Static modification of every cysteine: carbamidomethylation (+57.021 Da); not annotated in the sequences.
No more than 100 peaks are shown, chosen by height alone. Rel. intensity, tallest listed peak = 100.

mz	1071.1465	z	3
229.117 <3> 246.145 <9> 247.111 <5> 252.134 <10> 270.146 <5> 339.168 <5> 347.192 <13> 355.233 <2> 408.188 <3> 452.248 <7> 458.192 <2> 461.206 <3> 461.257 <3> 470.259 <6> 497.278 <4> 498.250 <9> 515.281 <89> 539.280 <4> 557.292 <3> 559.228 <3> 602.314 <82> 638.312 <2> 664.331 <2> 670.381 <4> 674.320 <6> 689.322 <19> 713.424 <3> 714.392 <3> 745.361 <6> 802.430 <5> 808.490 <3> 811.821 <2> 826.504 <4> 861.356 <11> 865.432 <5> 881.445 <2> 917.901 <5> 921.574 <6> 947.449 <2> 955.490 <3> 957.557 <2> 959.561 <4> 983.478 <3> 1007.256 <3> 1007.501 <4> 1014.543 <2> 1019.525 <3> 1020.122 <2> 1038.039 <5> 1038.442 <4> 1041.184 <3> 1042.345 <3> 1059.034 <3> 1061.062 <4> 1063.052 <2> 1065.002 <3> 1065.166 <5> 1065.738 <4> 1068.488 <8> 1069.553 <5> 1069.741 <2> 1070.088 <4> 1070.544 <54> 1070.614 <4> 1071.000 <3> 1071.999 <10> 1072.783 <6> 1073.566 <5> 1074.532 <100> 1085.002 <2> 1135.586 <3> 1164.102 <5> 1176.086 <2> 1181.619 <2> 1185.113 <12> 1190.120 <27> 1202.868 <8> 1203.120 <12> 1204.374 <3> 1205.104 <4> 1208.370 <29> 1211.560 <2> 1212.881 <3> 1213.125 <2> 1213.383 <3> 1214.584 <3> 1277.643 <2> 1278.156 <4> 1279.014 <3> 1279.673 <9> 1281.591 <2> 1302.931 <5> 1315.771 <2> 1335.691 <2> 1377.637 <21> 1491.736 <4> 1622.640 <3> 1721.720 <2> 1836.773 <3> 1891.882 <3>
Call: SMLEDSDSGDLEDIDVIPNEEMLMAVSEK (0.60)
Precursor neutral mass: 3210.418 Da
Ion assignments: 515.281 y5-H2O, 1377.637 y12, 689.322 y12^2+, 461.206 b4, 1622.640 b15, 1721.720 b16, 664.331 y6

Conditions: Species of origin: Arabidopsis thaliana. Experimental condition: extract: IgG bead affinity purification, in-gel tryptic digest. Proteolysis was carried out with trypsin. Spectra were acquired on maXis.